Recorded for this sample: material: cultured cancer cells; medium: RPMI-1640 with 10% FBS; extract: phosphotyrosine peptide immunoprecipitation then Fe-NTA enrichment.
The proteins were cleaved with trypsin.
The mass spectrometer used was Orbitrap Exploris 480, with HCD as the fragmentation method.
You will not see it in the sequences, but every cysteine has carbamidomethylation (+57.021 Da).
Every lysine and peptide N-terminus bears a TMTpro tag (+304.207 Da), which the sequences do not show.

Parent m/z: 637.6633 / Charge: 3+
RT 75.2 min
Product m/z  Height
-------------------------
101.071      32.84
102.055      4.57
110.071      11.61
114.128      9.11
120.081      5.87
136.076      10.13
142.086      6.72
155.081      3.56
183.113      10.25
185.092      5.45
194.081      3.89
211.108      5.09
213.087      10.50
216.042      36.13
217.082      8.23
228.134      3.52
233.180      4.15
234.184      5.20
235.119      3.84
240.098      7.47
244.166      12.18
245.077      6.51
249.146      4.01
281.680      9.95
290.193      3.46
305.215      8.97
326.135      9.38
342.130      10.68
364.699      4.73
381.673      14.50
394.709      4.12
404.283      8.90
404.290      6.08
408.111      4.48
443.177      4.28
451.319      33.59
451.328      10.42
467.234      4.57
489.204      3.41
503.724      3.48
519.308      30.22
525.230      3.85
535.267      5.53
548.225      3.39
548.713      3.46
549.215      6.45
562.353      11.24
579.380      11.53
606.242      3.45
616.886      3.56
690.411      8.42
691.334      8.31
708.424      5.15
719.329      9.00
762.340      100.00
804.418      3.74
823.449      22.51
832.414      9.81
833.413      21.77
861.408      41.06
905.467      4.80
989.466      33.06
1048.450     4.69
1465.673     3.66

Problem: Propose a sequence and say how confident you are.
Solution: VDY(+79.97)VQVDEQK (confidence 0.99)

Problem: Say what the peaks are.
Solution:
  451.319 y1
  579.380 y2
  290.193 y2++
  708.424 y3
  823.449 y4
  404.283 b1
  519.308 b2
  762.340 b3
  861.408 b4
  989.466 b5
  562.353 y2-NH3
  281.680 y2-NH3++
  690.411 y3-H2O
  833.413 a4
  217.082 int. DE-CO
  228.134 int. VQ
  245.077 int. DE
  101.071 Q immonium
  102.055 E immonium
  136.076 Y immonium
  216.042 Y(ph) immonium
  305.215 tag ion

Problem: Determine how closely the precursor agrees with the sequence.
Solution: Calculation gives m/z 637.6634, hence an error of -0.1 ppm.

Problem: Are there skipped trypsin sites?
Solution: Zero missed sites.

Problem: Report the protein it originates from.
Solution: GRB2-associated-binding protein 3 (GAB3, Q8WWW8), residues 558 to 567.